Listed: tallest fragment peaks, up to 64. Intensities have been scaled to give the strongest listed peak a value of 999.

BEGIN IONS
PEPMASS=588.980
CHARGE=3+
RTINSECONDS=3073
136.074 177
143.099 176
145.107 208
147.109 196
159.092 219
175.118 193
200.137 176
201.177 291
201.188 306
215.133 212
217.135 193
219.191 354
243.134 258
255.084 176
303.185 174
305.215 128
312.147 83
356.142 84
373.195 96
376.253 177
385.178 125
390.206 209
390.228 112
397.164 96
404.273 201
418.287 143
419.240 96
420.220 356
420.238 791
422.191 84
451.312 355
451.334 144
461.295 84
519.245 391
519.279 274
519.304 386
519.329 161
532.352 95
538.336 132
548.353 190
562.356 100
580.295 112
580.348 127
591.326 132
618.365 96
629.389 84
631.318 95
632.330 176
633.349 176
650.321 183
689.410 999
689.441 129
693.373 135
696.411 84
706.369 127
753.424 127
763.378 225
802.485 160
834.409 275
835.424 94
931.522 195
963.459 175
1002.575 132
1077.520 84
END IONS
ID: (+304.21)-DVAVLEAMLESGAR [confident]
Formula: C68[13C]7H129N20[15N]O25S; Explained intensity: 35%; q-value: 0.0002; From protein: Gfo/Idh/MocA-like oxidoreductase N-terminal domain-containing protein (Ahy_B03g066648, A0A445A4K3); Protein positions: 332-345; Species: Arachis hypogaea; Observed mass: 1763.918 Da
Labelled peaks: {"175.118": "y1", "390.206": "y4", "420.238": "b1", "519.245": "y5", "519.304": "b2", "562.356": "a3", "632.330": "y6", "689.410": "b4", "763.378": "y7", "802.485": "b5", "834.409": "y8", "931.522": "b6", "963.459": "y9", "1002.575": "b7"}

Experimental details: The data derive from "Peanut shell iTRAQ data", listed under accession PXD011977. The analysed material came from Arachis hypogaea. The sample was digested using trypsin. Run on TripleTOF 5600.